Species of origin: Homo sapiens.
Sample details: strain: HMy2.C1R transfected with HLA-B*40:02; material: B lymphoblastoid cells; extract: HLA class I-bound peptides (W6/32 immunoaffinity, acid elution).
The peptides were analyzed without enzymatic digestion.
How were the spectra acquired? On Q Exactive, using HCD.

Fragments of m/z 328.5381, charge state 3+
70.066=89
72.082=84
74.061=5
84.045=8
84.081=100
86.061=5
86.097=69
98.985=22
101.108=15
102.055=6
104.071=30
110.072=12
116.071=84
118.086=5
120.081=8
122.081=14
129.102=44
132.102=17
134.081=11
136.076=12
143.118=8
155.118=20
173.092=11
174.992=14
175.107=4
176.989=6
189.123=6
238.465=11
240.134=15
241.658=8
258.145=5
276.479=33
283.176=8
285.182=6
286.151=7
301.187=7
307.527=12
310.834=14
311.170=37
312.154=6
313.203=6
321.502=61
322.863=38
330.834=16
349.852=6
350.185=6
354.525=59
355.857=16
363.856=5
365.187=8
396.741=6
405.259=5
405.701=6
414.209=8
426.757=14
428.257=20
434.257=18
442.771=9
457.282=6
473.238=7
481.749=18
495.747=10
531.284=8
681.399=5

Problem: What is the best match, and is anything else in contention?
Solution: {"KERIPGKGV": "99%"}

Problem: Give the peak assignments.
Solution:
- 84.081: immonium K-NH3
- 70.066: immonium P
- 72.082: immonium V
- 86.097: immonium L/I
- 322.863: parent-NH3³⁺
- 428.257: y8²⁺
- 101.108: a1
- 240.134: b2-H2O
- 283.176: internal PGK
- 84.045: immonium E-H2O
- 102.055: immonium E
- 457.282: y5
- 396.741: b7-NH3²⁺
- 258.145: b2
- 681.399: b6
- 405.259: b7²⁺
- 118.086: y1
- 175.107: y2